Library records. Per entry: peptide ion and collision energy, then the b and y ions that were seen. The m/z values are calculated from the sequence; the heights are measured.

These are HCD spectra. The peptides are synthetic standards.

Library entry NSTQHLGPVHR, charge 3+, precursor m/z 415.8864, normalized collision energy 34
• 175.119 (Intensität 85) (y1)
• 254.653 (Intensität 7) (y4++)
• 283.164 (Intensität 10) (y5++)
• 312.178 (Intensität 36) (y2)
• 408.235 (Intensität 26) (y7++)
• 411.246 (Intensität 22) (y3)
• 508.299 (Intensität 31) (y4)
• 565.320 (Intensität 100) (y5)
• 678.405 (Intensität 54) (y6)
• 815.464 (Intensität 21) (y7)

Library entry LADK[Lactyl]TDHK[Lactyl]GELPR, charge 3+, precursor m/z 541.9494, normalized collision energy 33
• 175.119 (Intensität 21) (y1)
• 185.128 (Intensität 24) (b2)
• 272.172 (Intensität 21) (y2)
• 300.155 (Intensität 5) (b3)
• 385.256 (Intensität 19) (y3)
• 386.222 (Intensität 1) (y6++)
• 454.751 (Intensität 23) (y7++)
• 500.271 (Intensität 1) (b4)
• 512.265 (Intensität 9) (y8++)
• 514.298 (Intensität 5) (y4)
• 562.788 (Intensität 23) (y9++)
• 571.320 (Intensität 52) (y5)
• 662.846 (Intensität 42) (y10++)
• 720.360 (Intensität 97) (y11++)
• 725.365 (Intensität 3) (b12++)
• 755.878 (Intensität 100) (y12++)
• 771.436 (Intensität 34) (y6)
• 853.405 (Intensität 1) (b7)
• 908.495 (Intensität 22) (y7)
• 1023.522 (Intensität 18) (y8)
• 1124.569 (Intensität 24) (y9)
• 1239.585 (Intensität 5) (b10)

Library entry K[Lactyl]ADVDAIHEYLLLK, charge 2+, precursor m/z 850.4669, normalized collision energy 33
• 147.113 (Intensität 80) (y1)
• 260.197 (Intensität 50) (y2)
• 272.160 (Intensität 49) (b2)
• 387.187 (Intensität 100) (b3)
• 458.269 (Intensität 21) (y7++)
• 486.365 (Intensität 15) (y4)
• 526.256 (Intensität 29) (b9++)
• 601.283 (Intensität 14) (b5)
• 607.788 (Intensität 19) (b10++)
• 649.428 (Intensität 16) (y5)
• 672.320 (Intensität 20) (b6)
• 750.409 (Intensität 10) (y13++)
• 778.471 (Intensität 18) (y6)
• 785.404 (Intensität 12) (b7)
• 915.530 (Intensität 38) (y7)
• 922.463 (Intensität 17) (b8)
• 1028.614 (Intensität 12) (y8)
• 1051.505 (Intensität 22) (b9)
• 1099.651 (Intensität 79) (y9)
• 1214.678 (Intensität 39) (y10)
• 1327.653 (Intensität 49) (b11)
• 1428.773 (Intensität 39) (y12)
• 1440.737 (Intensität 28) (b12)
• 1499.810 (Intensität 25) (y13)

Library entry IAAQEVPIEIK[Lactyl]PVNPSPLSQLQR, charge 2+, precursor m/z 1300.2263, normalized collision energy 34
• 175.119 (Intensität 17) (y1)
• 185.128 (Intensität 8) (b2)
• 256.166 (Intensität 3) (b3)
• 303.178 (Intensität 5) (y2)
• 384.224 (Intensität 6) (b4)
• 513.267 (Intensität 17) (b5)
• 612.335 (Intensität 12) (b6)
• 841.489 (Intensität 14) (y7)
• 1025.574 (Intensität 36) (y9)
• 1139.617 (Intensität 20) (y10)
• 1335.738 (Intensität 100) (y12)
• 1535.854 (Intensität 27) (y13)
• 1648.938 (Intensität 13) (y14)
• 1777.981 (Intensität 11) (y15)
• 1988.118 (Intensität 51) (y17)

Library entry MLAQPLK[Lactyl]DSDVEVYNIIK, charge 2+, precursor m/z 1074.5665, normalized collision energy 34
• 147.113 (Intensität 22) (y1)
• 245.132 (Intensität 100) (b2)
• 260.197 (Intensität 14) (y2)
• 316.169 (Intensität 44) (b3)
• 487.324 (Intensität 10) (y4)
• 650.387 (Intensität 12) (y5)
• 854.480 (Intensität 10) (b7)
• 878.498 (Intensität 15) (y7)
• 1179.626 (Intensität 18) (y10)
• 1294.652 (Intensität 19) (y11)
• 1661.809 (Intensität 14) (b14)
• 1704.905 (Intensität 16) (y14)